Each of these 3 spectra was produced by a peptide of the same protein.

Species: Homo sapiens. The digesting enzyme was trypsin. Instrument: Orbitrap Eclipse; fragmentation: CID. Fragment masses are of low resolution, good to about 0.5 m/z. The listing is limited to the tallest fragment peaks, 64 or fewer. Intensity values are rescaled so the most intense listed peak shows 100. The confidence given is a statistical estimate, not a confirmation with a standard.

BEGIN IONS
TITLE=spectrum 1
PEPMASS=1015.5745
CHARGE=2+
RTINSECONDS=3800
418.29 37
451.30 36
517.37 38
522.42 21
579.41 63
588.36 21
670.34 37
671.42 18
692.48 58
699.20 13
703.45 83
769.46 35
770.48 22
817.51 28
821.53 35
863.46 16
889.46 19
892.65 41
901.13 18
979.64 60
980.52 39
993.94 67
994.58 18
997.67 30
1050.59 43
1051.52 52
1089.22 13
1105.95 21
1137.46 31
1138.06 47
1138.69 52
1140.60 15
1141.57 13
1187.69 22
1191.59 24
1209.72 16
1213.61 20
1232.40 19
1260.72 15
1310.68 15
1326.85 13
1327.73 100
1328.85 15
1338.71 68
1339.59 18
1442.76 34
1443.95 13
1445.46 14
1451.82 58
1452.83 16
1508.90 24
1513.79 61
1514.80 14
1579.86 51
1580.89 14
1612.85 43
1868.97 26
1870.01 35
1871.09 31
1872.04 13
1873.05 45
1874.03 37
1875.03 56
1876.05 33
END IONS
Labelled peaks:
451.30,y1
522.42,y2
579.41,y3
692.48,y4
821.53,y5
892.65,y6
979.64,y7
1050.59,y8
1213.61,y9
1327.73,y10
1442.76,y11
1513.79,y12
1612.85,y13
418.29,b1
517.37,b2
588.36,b3
703.45,b4
817.51,b5
1051.52,b7
1138.69,b8
1209.72,b9
1338.71,b10
1451.82,b11
1508.90,b12
1579.86,b13
1191.59,b9-18
1310.68,y10-17 or a10
1328.85,y10 iso1
1339.59,b10 iso1
1443.95,y11 iso1
1452.83,b11 iso1
1514.80,y12 iso1
1580.89,b13 iso1
Proposed peptide: [+304.2071]-LVADNYASAELGAK[+304.2071]
P(correct): 99%

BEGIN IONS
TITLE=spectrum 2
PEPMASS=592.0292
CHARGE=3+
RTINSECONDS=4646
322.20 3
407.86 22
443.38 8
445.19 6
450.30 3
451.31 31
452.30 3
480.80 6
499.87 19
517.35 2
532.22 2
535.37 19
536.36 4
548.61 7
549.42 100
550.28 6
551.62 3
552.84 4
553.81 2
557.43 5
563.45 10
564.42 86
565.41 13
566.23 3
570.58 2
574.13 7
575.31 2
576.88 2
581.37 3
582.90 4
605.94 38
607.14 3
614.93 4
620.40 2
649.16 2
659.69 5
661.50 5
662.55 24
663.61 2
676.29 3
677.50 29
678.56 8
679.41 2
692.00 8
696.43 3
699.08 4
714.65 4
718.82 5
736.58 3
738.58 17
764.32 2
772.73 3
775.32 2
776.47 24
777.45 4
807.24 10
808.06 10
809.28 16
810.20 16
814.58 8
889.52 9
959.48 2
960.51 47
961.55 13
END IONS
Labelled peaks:
451.31,y1
564.42,y2
677.50,y3
814.58,y4
407.86,y4^2
499.87,y6^2
557.43,y7^2
661.50,b4
776.47,b5
889.52,b6
960.51,b7
480.80,b7^2
549.42,b8^2
605.94,b9^2
662.55,b10^2
443.38,y5^2 or b2-18
452.30,y1 iso1
565.41,y2 iso1
678.56,y3 iso1
777.45,b5 iso1
961.55,b7 iso1
Proposed peptide: [+304.2071]-GVAEDIAHILK[+304.2071]
P(correct): 99%

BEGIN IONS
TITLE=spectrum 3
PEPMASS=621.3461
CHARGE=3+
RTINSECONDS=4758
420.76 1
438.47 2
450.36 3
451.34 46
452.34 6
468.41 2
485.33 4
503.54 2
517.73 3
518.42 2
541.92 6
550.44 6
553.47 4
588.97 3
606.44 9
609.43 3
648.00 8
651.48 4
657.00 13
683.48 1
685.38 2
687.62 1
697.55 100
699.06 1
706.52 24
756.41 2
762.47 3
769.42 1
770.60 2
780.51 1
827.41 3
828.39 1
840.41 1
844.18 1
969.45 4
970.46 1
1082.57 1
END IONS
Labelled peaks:
451.34,y1
550.44,y2
651.48,y3
452.34,b1
969.45,b6
485.33,b6^2
1082.57,b7
541.92,b7^2
606.44,b8^2
657.00,b9^2
706.52,b10^2
762.47,y4-18
438.47,y5-18^2
648.00,b9-18^2
697.55,b10-18^2
970.46,b6 iso1
Proposed peptide: [+304.2071]-FDAMAELETVK[+304.2071]
P(correct): 99%

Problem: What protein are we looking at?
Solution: Retinol-binding protein 3 (RBP3, P10745).

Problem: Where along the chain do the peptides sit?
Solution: GVAEDIAHILK (237-247), FDAMAELETVK (748-758), LVADNYASAELGAK (947-960).

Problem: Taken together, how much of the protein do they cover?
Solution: 36 of 1247 residues covered (3%).